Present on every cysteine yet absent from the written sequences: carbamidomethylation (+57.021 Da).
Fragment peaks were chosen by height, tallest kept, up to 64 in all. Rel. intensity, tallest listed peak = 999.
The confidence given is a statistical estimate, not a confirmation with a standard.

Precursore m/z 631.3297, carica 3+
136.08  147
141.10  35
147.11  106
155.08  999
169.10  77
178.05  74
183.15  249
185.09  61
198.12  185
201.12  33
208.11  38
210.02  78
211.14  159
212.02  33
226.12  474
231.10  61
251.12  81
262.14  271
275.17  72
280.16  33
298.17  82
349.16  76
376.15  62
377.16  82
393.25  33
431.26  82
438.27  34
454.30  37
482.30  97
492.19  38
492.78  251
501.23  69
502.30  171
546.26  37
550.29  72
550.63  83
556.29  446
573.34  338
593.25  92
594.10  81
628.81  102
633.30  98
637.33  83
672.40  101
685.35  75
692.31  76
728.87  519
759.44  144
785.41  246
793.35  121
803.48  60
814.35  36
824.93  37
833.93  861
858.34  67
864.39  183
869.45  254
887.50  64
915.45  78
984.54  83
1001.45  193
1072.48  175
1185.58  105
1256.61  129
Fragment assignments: 147.11 [y1], 262.14 [y2], 377.16 [y3], 492.19 [y4], 593.25 [y5], 692.31 [y6], 793.35 [y7], 864.39 [y8], 1001.45 [y9], 501.23 [y9^2], 1072.48 [y10], 1185.58 [y11], 1256.61 [y12], 628.81 [y12^2], 685.35 [y13^2], 728.87 [y14^2], 785.41 [y15^2], 833.93 [y16^2], 556.29 [y16^3], 869.45 [y17^2], 155.08 [b2], 226.12 [b3], 824.93 [y16-H2O^2], 208.11 [b3-H2O], 198.12 [a3], 141.10 [int PA-CO], 169.10 [int PA], 183.15 [int PL-CO], 201.12 [int LS], 211.14 [int PL], 280.16 [int PLS-H2O], 298.17 [int PLS], 482.30 [int PLSLA]
Hits: {"GPAPLSLALAHATVTDDDK": "99%"}
Calculated monoisotopic mass: 1890.9687 Da | Share of listed intensity explained: 70% | Bond coverage: 17 of 18 | Protein match: Cytochrome b6-f complex iron-sulfur subunit 2 (petC2, P26290) | Protein positions: 142-160 | Organism: Synechocystis sp. | Neutral mass: 1890.967 Da | Residues whose order the peaks leave open: G1-P2

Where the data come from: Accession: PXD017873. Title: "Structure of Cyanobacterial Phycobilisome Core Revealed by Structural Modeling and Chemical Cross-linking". Sample species: Synechocystis sp. PCC 6803 substr. GT-S. Digestion: trypsin. MS/MS acquired on Q Exactive HF.